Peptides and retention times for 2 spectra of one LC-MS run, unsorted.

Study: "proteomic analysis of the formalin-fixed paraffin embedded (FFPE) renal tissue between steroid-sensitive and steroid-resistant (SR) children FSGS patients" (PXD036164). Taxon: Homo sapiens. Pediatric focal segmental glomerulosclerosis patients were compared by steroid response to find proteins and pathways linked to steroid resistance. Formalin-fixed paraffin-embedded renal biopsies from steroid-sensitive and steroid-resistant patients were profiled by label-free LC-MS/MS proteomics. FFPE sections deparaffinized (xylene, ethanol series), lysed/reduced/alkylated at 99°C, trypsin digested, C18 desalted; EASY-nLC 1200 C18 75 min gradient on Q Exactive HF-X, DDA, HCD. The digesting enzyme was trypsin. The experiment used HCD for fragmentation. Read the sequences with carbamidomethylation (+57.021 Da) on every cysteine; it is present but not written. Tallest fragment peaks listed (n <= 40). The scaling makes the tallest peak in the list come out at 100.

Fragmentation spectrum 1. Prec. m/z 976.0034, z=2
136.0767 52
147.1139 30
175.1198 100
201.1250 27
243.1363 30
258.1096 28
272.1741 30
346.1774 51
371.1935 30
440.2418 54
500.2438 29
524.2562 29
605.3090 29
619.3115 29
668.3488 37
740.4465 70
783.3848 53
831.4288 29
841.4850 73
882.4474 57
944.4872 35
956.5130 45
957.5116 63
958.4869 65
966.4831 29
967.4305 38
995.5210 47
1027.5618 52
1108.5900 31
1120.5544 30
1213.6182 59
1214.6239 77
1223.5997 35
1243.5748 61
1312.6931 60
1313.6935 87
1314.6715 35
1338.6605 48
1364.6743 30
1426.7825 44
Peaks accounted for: 175.12 y1 | 243.14 b2 | 371.19 b3 | 440.24 y3 | 500.24 b4 | 668.35 y5 | 783.38 y6 | 882.45 y7 | 995.52 y8 | 1108.59 y9 | 1338.66 y11
Leading candidate: LQ(deam)QELDDLLVDLDHQR
Confidence: fairly high
Could also be: none close
Recorded at 54.9 min

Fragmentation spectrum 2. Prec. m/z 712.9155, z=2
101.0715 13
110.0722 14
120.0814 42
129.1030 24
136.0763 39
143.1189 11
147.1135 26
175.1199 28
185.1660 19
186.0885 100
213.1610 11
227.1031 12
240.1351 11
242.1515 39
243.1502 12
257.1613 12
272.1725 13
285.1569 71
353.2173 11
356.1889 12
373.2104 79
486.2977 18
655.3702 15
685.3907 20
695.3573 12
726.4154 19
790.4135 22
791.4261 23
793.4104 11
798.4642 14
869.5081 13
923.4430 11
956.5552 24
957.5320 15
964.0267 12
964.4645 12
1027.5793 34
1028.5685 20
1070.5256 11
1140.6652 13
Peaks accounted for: 101.07 Q immonium | 129.10 y1-18 | 147.11 y1 | 185.17 internal VI-28 | 186.09 b2 | 213.16 internal VI | 227.10 internal PQ(deam) | 242.15 internal QI | 257.16 a3 | 285.16 b3 | 373.21 y3 | 486.30 y4 | 685.39 y6 | 798.46 y7 | 869.51 y8 | 956.56 y9 | 1027.58 y10 | 1140.67 y11
Leading candidate: ANVIASALAQIPQ(deam)K
Confidence: fairly high
Could also be: none close
Recorded at 44.9 min